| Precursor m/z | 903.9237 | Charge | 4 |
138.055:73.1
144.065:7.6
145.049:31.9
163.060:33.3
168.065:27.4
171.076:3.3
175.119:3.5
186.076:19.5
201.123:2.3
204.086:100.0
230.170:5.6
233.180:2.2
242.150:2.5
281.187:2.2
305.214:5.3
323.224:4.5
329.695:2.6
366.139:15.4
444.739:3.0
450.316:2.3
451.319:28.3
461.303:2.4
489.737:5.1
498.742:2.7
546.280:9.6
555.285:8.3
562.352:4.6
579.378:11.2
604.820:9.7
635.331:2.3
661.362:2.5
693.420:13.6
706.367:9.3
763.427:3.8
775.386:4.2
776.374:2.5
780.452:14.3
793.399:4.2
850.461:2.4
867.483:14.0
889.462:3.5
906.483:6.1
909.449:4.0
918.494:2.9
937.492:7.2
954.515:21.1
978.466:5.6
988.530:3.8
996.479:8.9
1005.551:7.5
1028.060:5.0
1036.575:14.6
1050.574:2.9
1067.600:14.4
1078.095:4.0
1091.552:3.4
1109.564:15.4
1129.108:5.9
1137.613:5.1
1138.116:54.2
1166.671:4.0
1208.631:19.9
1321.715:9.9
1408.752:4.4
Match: (+304.21)-SEN(+1540.53)ASLVLSSSNQK(+304.21) [0.90]
Formula: C133[13C]14H248N22[15N]4O76
Monoisotopic mass: 3611.6692 Da
Error: -1.0 ppm
Matched intensity: 69%
Bonds covered: 11 of 13
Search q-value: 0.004
From protein: Integrin alpha-1 (ITGA1, P56199)
Protein positions: 1111-1124
Species: Homo sapiens
Fragment annotation: y1 (451.319), y2 (579.378), y3 (693.420), y4 (780.452), y5 (867.483), y6 (954.515), y7 (1067.600), y8 (1166.671), b3 (635.331), b4 (706.367), b5 (793.399), b6 (906.483), b7 (1005.551), y2-NH3 (562.352), y4-NH3 (763.427), y5-NH3 (850.461), y6-NH3 (937.492), y7-NH3 (1050.574), b5-H2O (775.386), b5-NH3 (776.374), b6-NH3 (889.462), b7-NH3 (988.530), oxonium HexNAc fragment (138.055), oxonium HexNAc fragment (144.065), oxonium HexNAc-2H2O (168.065), oxonium HexNAc-H2O (186.076), oxonium HexNAc (204.086), oxonium HexHexNAc (366.139), Y0++ (1036.575), Y1++ (1138.116), internal-SL (201.123), intact tag (305.214)

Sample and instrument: Organism: Homo sapiens. The protein sample was treated with trypsin for digestion. Tandem mass spectra were obtained on Orbitrap Exploris 480 by means of HCD fragmentation.